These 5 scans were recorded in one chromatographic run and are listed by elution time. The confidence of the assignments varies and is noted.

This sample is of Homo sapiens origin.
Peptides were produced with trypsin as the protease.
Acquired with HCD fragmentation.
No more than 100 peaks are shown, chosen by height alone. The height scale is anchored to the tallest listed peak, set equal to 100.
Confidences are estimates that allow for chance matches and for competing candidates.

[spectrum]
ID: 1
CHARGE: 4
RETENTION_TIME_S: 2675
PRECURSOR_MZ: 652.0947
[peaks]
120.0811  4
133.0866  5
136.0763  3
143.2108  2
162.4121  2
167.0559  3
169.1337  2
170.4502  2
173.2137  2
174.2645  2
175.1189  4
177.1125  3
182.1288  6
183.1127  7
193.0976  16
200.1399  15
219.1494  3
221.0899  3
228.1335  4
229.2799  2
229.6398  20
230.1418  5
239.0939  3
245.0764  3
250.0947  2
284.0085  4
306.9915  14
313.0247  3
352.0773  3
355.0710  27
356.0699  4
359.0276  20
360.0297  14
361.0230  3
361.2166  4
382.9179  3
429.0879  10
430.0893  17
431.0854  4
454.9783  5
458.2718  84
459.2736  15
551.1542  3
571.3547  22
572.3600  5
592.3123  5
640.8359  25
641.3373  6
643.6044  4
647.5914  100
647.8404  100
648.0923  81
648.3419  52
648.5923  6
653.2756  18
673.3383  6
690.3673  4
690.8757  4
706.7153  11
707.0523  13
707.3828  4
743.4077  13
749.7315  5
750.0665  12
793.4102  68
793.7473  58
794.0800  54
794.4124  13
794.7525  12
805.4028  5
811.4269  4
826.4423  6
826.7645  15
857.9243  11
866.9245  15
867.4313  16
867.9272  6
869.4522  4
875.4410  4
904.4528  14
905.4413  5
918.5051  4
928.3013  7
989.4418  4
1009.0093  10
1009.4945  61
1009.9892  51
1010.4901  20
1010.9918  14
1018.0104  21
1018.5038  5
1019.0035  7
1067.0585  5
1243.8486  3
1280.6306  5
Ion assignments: 175.1189 = y1, 361.2166 = y3, 458.2718 = y4, 229.6398 = y4 2+, 571.3547 = y5, 743.4077 = y7, 706.7153 = y20 3+, 749.7315 = y21 3+, 793.4102 = y22 3+, 826.4423 = y23 3+, 228.1335 = b2, 875.4410 = b16 2+, 1018.0104 = b19 2+, 866.9245 = b16-NH3 2+, 1009.0093 = b19-H2O 2+, 1009.4945 = b19-NH3 2+, 200.1399 = a2, 647.5914 = parent-H2O 4+, 647.8404 = parent-NH3 4+, 120.0811 = immonium F, 230.1418 = y4 2+ isotope, 459.2736 = y4 isotope, 572.3600 = y5 isotope, 648.0923 = parent-NH3 4+ isotope, 648.3419 = parent-NH3 4+ 2nd isotope, 648.5923 = parent-NH3 4+ 3rd isotope, 707.0523 = y20 3+ isotope, 707.3828 = y20 3+ 2nd isotope, 750.0665 = y21 3+ isotope, 793.7473 = y22 3+ isotope, 794.0800 = y22 3+ 2nd isotope, 794.4124 = y22 3+ 3rd isotope, 867.4313 = b16-NH3 2+ isotope, 867.9272 = b16-NH3 2+ 2nd isotope, 1009.9892 = b19-NH3 2+ isotope, 1010.4901 = b19-NH3 2+ 2nd isotope, 1010.9918 = b19-NH3 2+ 3rd isotope, 1018.5038 = b19 2+ isotope, 1019.0035 = b19 2+ 2nd isotope
Proposed peptide: QVMEGRVTFGNRVTSSLGDIPVSR [90%]
From protein: ADP-ribosylation factor-binding protein GGA2 (GGA2, Q9UJY4)

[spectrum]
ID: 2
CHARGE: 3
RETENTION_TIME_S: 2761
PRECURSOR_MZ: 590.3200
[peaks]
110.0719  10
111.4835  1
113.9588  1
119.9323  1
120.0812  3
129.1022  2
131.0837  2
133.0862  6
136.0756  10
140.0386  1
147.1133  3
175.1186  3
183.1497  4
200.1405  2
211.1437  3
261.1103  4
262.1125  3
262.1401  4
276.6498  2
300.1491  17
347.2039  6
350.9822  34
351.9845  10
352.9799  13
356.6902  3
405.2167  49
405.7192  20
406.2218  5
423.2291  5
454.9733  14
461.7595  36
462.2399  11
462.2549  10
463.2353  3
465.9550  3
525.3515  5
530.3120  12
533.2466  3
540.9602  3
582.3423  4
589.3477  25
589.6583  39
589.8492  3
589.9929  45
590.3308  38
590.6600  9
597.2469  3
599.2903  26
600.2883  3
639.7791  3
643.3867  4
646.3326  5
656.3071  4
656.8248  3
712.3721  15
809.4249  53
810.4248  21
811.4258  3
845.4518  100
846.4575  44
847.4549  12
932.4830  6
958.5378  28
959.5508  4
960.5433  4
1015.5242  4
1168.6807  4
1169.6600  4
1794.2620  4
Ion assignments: 175.1186 = y1, 347.2039 = y3, 599.2903 = y5, 300.1491 = y5 2+, 712.3721 = y6, 356.6902 = y6 2+, 809.4249 = y7, 405.2167 = y7 2+, 461.7595 = y8 2+, 183.1497 = internal IP-CO, 211.1437 = internal IP, 110.0719 = immonium H, 136.0756 = immonium Y, 405.7192 = y7 2+ isotope, 406.2218 = y7 2+ 2nd isotope, 600.2883 = y5 isotope, 810.4248 = y7 isotope, 811.4258 = y7 2nd isotope
Proposed peptide: (ac)-RGLYLSDIPLHDATR [90%]
From protein: Guanylate cyclase soluble subunit beta-1 (GUCY1B1, Q02153)

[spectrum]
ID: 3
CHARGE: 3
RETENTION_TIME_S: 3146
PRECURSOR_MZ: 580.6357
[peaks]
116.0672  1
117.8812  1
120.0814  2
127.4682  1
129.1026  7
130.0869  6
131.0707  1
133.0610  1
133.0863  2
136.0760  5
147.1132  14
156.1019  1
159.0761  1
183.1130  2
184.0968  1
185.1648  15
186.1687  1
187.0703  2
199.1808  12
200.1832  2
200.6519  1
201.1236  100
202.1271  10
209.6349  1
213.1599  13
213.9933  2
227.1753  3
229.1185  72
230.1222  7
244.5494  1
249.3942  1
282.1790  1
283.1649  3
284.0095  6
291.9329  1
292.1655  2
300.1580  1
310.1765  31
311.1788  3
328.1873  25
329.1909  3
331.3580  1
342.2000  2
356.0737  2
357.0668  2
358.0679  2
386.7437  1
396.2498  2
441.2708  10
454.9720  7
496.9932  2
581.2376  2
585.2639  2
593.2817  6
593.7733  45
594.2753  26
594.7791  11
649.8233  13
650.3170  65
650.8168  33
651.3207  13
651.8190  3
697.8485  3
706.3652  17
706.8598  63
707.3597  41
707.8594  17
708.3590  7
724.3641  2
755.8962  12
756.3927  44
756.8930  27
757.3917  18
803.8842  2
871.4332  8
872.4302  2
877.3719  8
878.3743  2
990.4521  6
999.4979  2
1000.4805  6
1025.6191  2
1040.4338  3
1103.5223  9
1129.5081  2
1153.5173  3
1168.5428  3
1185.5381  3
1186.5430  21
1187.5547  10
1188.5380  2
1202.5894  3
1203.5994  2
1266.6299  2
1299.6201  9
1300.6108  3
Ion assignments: 147.1132 = y1, 310.1765 = y2, 724.3641 = y5, 871.4332 = y6, 1000.4805 = y7, 1186.5430 = y9, 593.7733 = y9 2+, 1299.6201 = y10, 650.3170 = y10 2+, 706.8598 = y11 2+, 756.3927 = y12 2+, 229.1185 = b2, 328.1873 = b3, 441.2708 = b4, 129.1026 = y1-H2O, 130.0869 = y1-NH3, 292.1655 = y2-H2O, 585.2639 = y9-NH3 2+, 697.8485 = y11-H2O 2+, 999.4979 = b9-NH3, 201.1236 = a2, 159.0761 = internal GE-CO, 185.1648 = internal LV-CO, 187.0703 = internal GE, 199.1808 = internal LL-CO, 213.1599 = internal LV, 227.1753 = internal LL, 300.1580 = internal LGE, 120.0814 = immonium F, 136.0760 = immonium Y, 186.1687 = internal LV-CO isotope, 200.1832 = internal LL-CO isotope, 202.1271 = a2 isotope, 230.1222 = b2 isotope, 311.1788 = y2 isotope, 329.1909 = b3 isotope, 594.2753 = y9 2+ isotope, 594.7791 = y9 2+ 2nd isotope, 650.8168 = y10 2+ isotope, 651.3207 = y10 2+ 2nd isotope, 651.8190 = y10 2+ 3rd isotope, 707.3597 = y11 2+ isotope, 707.8594 = y11 2+ 2nd isotope, 708.3590 = y11 2+ 3rd isotope, 756.8930 = y12 2+ isotope, 757.3917 = y12 2+ 2nd isotope, 872.4302 = y6 isotope, 1187.5547 = y9 isotope
Proposed peptide: DLVLLGEQ(deam)FREEYK [99%]
From protein: Guanylate cyclase soluble subunit beta-1 (GUCY1B1, Q02153)

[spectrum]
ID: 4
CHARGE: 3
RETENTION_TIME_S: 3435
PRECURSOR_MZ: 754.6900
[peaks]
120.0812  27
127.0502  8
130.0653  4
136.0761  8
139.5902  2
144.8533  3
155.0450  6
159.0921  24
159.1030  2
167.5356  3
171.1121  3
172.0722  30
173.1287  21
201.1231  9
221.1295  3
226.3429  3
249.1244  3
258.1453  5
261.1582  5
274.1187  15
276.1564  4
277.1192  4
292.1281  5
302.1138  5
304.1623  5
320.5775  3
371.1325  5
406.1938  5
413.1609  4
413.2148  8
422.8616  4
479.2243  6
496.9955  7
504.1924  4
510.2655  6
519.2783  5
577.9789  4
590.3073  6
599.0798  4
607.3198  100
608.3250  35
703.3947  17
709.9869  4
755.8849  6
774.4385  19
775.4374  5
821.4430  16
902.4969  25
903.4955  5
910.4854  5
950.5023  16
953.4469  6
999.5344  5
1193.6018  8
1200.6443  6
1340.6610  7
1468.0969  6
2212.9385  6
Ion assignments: 276.1564 = y2, 413.2148 = y3, 510.2655 = y4, 607.3198 = y5, 304.1623 = y5 2+, 821.4430 = y7, 950.5023 = y8, 1193.6018 = y10, 1340.6610 = y11, 172.0722 = b2, 258.1453 = y2-H2O, 155.0450 = b2-NH3, 302.1138 = b3-NH3, 173.1287 = internal SL-CO, 201.1231 = internal SL, 221.1295 = internal TF-CO, 249.1244 = internal TF, 274.1187 = internal WS, 120.0812 = immonium F, 159.0921 = immonium W, 608.3250 = y5 isotope
Proposed peptide: GNFDWSLTFGWETLPPHEK at M+1 [60%]; or GN(deam)FDWSLTFGWETLPPHEK [30%]
Either deamidation, or the instrument picked a heavier isotope.
From protein: Polypeptide N-acetylgalactosaminyltransferase 6 (GALNT6, Q8NCL4)

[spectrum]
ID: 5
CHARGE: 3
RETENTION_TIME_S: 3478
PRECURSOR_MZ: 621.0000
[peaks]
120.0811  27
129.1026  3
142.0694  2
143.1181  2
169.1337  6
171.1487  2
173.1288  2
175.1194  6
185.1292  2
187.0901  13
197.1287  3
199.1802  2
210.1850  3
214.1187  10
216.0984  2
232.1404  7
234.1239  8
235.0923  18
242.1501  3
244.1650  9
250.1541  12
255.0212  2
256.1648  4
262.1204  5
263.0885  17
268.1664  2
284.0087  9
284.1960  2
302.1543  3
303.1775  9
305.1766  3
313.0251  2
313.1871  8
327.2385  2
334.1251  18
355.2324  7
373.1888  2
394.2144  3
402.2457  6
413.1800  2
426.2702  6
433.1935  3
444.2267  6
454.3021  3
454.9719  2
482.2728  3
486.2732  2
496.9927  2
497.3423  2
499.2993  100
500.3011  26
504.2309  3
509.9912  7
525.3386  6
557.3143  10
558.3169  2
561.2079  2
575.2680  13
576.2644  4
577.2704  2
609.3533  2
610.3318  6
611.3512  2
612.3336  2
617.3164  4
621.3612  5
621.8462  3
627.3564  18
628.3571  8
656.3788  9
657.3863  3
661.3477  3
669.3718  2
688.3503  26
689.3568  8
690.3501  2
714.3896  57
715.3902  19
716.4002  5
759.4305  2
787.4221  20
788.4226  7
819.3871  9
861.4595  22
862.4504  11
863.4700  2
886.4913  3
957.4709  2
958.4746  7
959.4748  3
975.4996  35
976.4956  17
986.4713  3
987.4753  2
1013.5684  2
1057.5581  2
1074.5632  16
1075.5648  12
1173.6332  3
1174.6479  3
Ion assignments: 175.1194 = y1, 232.1404 = y2, 303.1775 = y3, 402.2457 = y4, 499.2993 = y5, 250.1541 = y5 2+, 627.3564 = y6, 714.3896 = y7, 861.4595 = y8, 975.4996 = y9, 1074.5632 = y10, 1173.6332 = y11, 263.0885 = b2, 334.1251 = b3, 433.1935 = b4, 504.2309 = b5, 575.2680 = b6, 688.3503 = b7, 787.4221 = b8, 886.4913 = b9, 482.2728 = y5-NH3, 610.3318 = y6-NH3, 958.4746 = y9-NH3, 235.0923 = a2, 759.4305 = a8, 169.1337 = internal PV-CO, 185.1292 = internal AL, 197.1287 = internal PV, 214.1187 = internal VN, 216.0984 = internal SQ, 234.1239 = internal NF-CO, 242.1501 = internal AVA, 256.1648 = internal AAL, 262.1204 = internal NF, 268.1664 = internal PVA, 284.1960 = internal ALV, 302.1543 = internal MAV, 313.1871 = internal VVN, 355.2324 = internal VAAL, 373.1888 = internal MAVA, 426.2702 = internal LVVN, 120.0811 = immonium F, 500.3011 = y5 isotope, 628.3571 = y6 isotope, 689.3568 = b7 isotope, 715.3902 = y7 isotope, 716.4002 = y7 2nd isotope, 788.4226 = b8 isotope, 959.4748 = y9-NH3 isotope, 976.4956 = y9 isotope, 1075.5648 = y10 isotope
Proposed peptide: MMAVAALVVNFSQPVAGR [99%]
From protein: Neurolysin, mitochondrial (NLN, Q9BYT8)